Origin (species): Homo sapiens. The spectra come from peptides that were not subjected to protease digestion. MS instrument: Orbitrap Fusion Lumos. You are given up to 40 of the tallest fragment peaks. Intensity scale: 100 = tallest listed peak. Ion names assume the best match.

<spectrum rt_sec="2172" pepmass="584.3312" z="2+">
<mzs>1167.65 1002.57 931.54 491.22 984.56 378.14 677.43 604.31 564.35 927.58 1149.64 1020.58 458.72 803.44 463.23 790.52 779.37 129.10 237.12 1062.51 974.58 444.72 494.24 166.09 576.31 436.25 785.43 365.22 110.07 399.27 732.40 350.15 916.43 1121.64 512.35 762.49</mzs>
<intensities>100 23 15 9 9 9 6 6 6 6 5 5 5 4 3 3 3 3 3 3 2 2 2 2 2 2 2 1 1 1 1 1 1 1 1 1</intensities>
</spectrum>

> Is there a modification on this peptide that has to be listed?
Yes, the peptide carries cyclisation to pyroglutamate on the N-terminus.

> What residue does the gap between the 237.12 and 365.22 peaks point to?
Observed difference: 128.10. Matching residue: lysine (K). Residue mass: 128.09.

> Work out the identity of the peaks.
y1 +F at 166.09 | y2 +A at 237.12 | y3 +K at 365.22 | y4 +A at 436.25 | y5 +K at 564.35 | y6 +I at 677.43 | y7 +L at 790.52 | y8 +H at 927.58 | b3 +(-17.03)-QEH at 378.14 | b4 +L at 491.22 | b5 +I at 604.31 | b6 +K at 732.40 | b7 +A at 803.44 | b8 +K at 931.54 | b9 +A at 1002.57 | b7-H2O at 785.43 | b9-H2O at 984.56 | a3 at 350.15 | a4 at 463.23 | a5 at 576.31 | a9 at 974.58 | precursor at 1167.65 | int. KAKA at 399.27 | H immonium at 110.07

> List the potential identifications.
* (-17.03)-QEHLIKAKAF 99%

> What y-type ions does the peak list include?
y1, y2, y3, y4, y5, y6, y7 and y8.